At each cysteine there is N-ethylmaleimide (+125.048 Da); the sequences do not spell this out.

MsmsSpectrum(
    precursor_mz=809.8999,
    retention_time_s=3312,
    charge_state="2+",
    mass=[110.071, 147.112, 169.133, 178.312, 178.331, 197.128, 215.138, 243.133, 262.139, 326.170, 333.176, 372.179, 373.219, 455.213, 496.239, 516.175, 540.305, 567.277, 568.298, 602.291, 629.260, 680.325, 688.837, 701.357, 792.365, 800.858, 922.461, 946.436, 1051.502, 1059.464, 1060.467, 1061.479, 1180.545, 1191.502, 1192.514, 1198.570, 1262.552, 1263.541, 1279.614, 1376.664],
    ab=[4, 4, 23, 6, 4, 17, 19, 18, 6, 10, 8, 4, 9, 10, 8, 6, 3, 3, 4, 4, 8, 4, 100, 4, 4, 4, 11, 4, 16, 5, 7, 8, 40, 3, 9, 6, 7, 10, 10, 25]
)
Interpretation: LEPVEEINQAYADK
How sure: secure
Molecular formula: C71H111N17O26
Monoisotopic mass: 1617.7886 Da
Intensity explained: 75%
Bond coverage: 10 of 13
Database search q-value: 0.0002
Precursor neutral mass: 1617.785 Da
Peak identities:
m/z 147.112: y1
m/z 262.139: y2
m/z 333.176: y3
m/z 496.239: y4
m/z 567.277: y5
m/z 922.461: y8
m/z 1051.502: y9
m/z 1180.545: y10
m/z 1279.614: y11
m/z 1376.664: y12
m/z 688.837: y12(2+)
m/z 243.133: b2
m/z 568.298: b5
m/z 680.325: y12-NH3(2+)
m/z 215.138: a2
m/z 540.305: a5
m/z 169.133: int PV-CO
m/z 197.128: int PV
m/z 326.170: int EPV
m/z 372.179: int EEI
m/z 455.213: int EPVE

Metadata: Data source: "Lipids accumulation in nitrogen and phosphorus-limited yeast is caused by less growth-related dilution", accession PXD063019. Species in the dataset: Yarrowia lipolytica and Rhodotorula toruloides. Conditions of this sample: strain: IFO0880; material: cells; method: label-free data-dependent acquisition, Orbitrap Fusion Lumos. Digestion of the proteins employed trypsin. Fragmentation used: HCD.